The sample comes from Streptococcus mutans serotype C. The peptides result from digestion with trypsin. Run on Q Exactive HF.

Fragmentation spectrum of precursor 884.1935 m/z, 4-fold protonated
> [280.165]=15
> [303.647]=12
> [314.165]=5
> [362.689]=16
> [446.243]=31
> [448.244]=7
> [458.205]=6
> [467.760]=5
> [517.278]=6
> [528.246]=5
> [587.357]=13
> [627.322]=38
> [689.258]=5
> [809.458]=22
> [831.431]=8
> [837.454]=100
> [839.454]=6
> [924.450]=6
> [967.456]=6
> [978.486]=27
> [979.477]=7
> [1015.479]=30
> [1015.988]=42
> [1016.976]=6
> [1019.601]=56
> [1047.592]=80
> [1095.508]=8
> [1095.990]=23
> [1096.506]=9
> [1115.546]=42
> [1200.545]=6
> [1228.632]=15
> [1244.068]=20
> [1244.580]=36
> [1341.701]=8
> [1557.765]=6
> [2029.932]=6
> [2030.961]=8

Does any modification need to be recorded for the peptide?
Yes, as follows: carbamidomethylation on C13 and carbamidomethylation on C16.

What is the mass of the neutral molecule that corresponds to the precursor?
Multiplying (m/z − 1.00728) by 4 gives a neutral mass of 3532.745 Da.

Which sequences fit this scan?
1) RDQQVPLPIPTVC[+57.0215]PSC[+57.0215]QSELIHFEDEVALR	secure, 99%

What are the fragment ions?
{"837.45": "b7", "1047.59": "b9", "1019.60": "a9", "1115.55": "y9", "1015.99": "y17++ isotope", "627.32": "b5", "1015.48": "y17++", "978.49": "y8", "809.46": "a7", "1244.07": "y21++", "362.69": "b6++", "1228.63": "y10", "587.36": "y5", "831.43": "y7", "1341.70": "y11", "1095.51": "y18++", "1557.77": "y13", "458.21": "PTVC[+57.0215] internal", "2029.93": "y17", "528.25": "b4", "467.76": "b8++", "689.26": "PSC[+57.0215]QSE internal", "314.17": "b5++"}